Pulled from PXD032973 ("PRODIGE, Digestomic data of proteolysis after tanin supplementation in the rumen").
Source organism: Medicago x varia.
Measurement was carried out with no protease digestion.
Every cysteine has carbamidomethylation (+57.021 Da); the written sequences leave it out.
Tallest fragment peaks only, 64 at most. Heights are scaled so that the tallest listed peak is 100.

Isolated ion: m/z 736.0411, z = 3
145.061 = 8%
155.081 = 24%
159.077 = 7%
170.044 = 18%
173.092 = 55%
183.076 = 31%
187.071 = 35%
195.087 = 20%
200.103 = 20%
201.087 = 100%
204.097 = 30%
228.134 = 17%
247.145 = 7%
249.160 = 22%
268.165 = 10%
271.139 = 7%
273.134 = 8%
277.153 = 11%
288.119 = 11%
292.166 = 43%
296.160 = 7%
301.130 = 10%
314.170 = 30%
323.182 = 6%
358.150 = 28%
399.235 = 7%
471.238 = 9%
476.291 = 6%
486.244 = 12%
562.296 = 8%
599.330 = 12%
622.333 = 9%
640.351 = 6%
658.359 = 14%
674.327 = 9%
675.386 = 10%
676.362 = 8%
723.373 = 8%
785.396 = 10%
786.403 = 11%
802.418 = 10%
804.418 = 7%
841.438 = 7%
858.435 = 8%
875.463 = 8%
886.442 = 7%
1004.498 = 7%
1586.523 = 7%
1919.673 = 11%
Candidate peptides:
1) EAIYKAQAETGEIKGHYLNA [0.90]
Chemical formula: C98H152N26O32 | Calculated mass: 2205.1066 Da | Mass error: -2.3 ppm | Intensity explained: 79% | Backbone bonds with an ion: 9 of 19 | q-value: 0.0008 | Observed mass: 2205.101 Da | Residues whose order the peaks leave open: E1-A2, Y4-A6, T10-I13, G15-L18, N19-A20
Fragment matches:
204.10,y(2)
674.33,y(6)
802.42,y(7)
201.09,b(2)
314.17,b(3)
676.36,b(6)
804.42,b(7)
875.46,b(8)
1004.50,b(9)
187.07,y(2)-NH3
785.40,y(7)-NH3
183.08,b(2)-H2O
296.16,b(3)-H2O
658.36,b(6)-H2O
786.40,b(7)-H2O
858.44,b(8)-NH3
173.09,a(2)
159.08,int TG
195.09,int GH
200.10,int AQ
228.13,int LN
249.16,int IY-CO
271.14,int AQA
273.13,int HY-CO
277.15,int IY
288.12,int ETG
292.17,int YK
301.13,int HY
323.18,int KGH
358.15,int GHY
399.24,int KAQA
486.24,int KGHY